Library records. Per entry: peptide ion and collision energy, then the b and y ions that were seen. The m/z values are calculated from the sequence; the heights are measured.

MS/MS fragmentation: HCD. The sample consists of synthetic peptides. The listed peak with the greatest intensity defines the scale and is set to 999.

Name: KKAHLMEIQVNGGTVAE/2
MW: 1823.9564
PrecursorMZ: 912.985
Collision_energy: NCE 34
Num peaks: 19
148.0604 999 y1
219.0975 974 y2
257.1972 182 b2
318.1660 159 y3
328.2343 314 b3
465.2932 289 b4
476.2758 411 b8^2
540.3051 651 b9^2
578.3773 695 b5
589.8394 458 b10^2
646.8608 393 b11^2
675.3715 229 b12^2
703.8823 545 b13^2
754.4061 516 b14^2
838.4604 615 b7
839.4589 415 b16^2
951.5444 769 b8
1079.6030 925 b9
1178.6714 557 b10

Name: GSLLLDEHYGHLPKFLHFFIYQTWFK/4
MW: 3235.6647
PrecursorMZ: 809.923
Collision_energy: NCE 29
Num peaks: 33
145.0608 93 b2
147.1128 208 y1
258.1448 669 b3
294.1812 283 y2
371.2289 445 b4
480.2605 107 y3
484.3130 118 b5
581.3082 152 y4
611.7962 353 b11^2
640.3292 66 y9^2
653.3476 206 b17^3
668.3383 336 b12^2
702.3704 241 b18^3
708.8586 167 y10^2
709.3668 255 y5
728.3825 75 b7
751.3932 294 b19^3
791.4175 207 y18^3
837.1038 89 y19^3
838.9348 134 y12^2
872.4301 469 y6
880.1180 102 y20^3
910.9883 107 b16^2
918.4603 592 y21^3
951.5087 549 y14^2
956.1550 999 y22^3
979.5178 148 b17^2
985.5142 335 y7
993.8497 515 y23^3
1031.5443 182 y24^3
1105.0909 146 y17^2
1132.5826 370 y8
1279.6510 199 y9

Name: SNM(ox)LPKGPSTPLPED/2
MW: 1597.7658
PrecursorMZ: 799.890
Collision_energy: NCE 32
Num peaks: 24
134.0448 3 y1
202.0822 31 b2
263.0874 70 y2
349.1176 142 b3
360.1401 999 y3
421.2155 3 b8^2
462.2017 40 b4
473.2242 18 y4
515.2553 5 b10^2
559.2545 10 b5
563.7817 6 b11^2
570.2770 48 y5
668.8501 3 b13^2
671.3246 9 y6
687.3494 6 b6
733.3714 20 b14^2
744.3709 22 b7
912.4309 11 y9
928.4557 5 b9
1029.5034 42 b10
1040.5259 6 y10
1137.5786 68 y11
1239.6401 111 b12
1250.6627 8 y12

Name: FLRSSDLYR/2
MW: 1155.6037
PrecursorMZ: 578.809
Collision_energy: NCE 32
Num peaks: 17
175.1190 550 y1
261.1598 91 b2
338.1823 42 y2
353.6796 24 b6^2
410.2216 8 b7^2
417.2609 92 b3
448.7329 74 y7^2
451.2664 854 y3
504.2929 10 b4
505.2749 52 y8^2
566.2933 40 y4
591.3250 16 b5
653.3253 77 y5
706.3519 999 b6
740.3574 353 y6
819.4359 346 b7
982.4993 189 b8

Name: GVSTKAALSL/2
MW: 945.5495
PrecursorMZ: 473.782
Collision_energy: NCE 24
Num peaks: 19
132.1019 290 y1
157.0972 372 b2
219.1339 579 y2
244.1292 54 b3
332.2180 35 y3
345.1768 8 b4
364.7187 11 b8^2
395.7371 63 y8^2
403.2551 5 y4
408.2347 45 b9^2
473.2718 26 b5
474.2922 49 y5
544.3090 25 b6
602.3872 76 y6
615.3461 120 b7
703.4349 114 y7
728.4301 469 b8
790.4669 999 y8
815.4622 295 b9

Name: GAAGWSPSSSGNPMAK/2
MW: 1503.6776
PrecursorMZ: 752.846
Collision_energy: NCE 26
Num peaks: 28
129.0659 17 b2
147.1128 32 y1
200.1030 26 b3
218.1499 32 y2
257.1244 71 b4
349.1904 4 y3
443.2037 160 b5
446.2432 126 y4
488.2318 134 y10^2
530.2358 206 b6
531.7479 90 y11^2
560.2861 5 y5
617.3076 40 y6
624.7875 20 y12^2
627.2885 5 b7
653.2982 14 y13^2
688.8168 50 y14^2
704.3396 55 y7
724.3354 13 y15^2
791.3716 59 y8
801.3526 17 b9
878.4036 58 y9
975.4564 999 y10
1059.4490 22 b12
1062.4884 670 y11
1248.5677 55 y12
1305.5892 33 y13
1358.5793 7 b15